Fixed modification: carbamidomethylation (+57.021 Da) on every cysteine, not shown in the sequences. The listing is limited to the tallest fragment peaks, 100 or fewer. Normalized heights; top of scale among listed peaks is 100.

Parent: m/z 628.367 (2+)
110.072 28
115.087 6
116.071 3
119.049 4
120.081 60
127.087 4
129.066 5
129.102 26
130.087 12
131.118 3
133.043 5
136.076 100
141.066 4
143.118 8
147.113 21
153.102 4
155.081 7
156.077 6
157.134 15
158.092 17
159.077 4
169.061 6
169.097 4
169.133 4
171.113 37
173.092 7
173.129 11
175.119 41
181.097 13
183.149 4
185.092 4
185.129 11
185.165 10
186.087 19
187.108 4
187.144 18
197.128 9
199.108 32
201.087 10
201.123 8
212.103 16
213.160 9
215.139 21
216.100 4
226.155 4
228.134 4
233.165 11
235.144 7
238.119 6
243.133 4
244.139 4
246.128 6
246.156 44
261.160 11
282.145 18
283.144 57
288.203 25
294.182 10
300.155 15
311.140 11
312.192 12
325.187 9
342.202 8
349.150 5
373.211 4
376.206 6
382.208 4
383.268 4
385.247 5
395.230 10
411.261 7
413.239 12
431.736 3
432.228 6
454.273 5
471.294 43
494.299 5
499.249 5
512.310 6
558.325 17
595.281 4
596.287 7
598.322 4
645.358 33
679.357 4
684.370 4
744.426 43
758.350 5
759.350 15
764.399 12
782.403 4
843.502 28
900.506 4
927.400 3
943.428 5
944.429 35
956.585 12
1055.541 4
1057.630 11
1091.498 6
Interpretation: TPTLVVSSPNIK
Confidence in the match: 99%
Mods: none
Elemental formula: C56H98N14O18
Bonds covered: 8 of 11
Identified fragments: 129.102 y1-H2O | 130.087 y1-NH3 | 147.113 y1 | 171.113 a2 | 181.097 b2-H2O | 199.108 b2 | 282.145 b3-H2O | 294.182 internal PTL-H2O | 300.155 b3 | 312.192 internal PTL | 325.187 internal PNI | 373.211 internal VVSS | 385.247 a4 | 395.230 b4-H2O | 411.261 internal PTLV | 413.239 b4 | 454.273 y4-NH3 | 471.294 y4 | 494.299 b5-H2O | 512.310 b5 | 558.325 y5 | 645.358 y6 | 744.426 y7 | 843.502 y8 | 956.585 y9 | 1057.630 y10

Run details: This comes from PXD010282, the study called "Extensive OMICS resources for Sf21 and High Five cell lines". Species listed for the study: Spodoptera frugiperda and Trichoplusia ni. Sample conditions: strain: Sf21; material: cells; extract: tryptic peptides, high pH reversed-phase prefractionated; method: MaxQuant Andromeda peak list, HCD FTMS. enzyme=trypsin. Where isotope peaks gave a fragment's charge, it was converted to its singly charged m/z.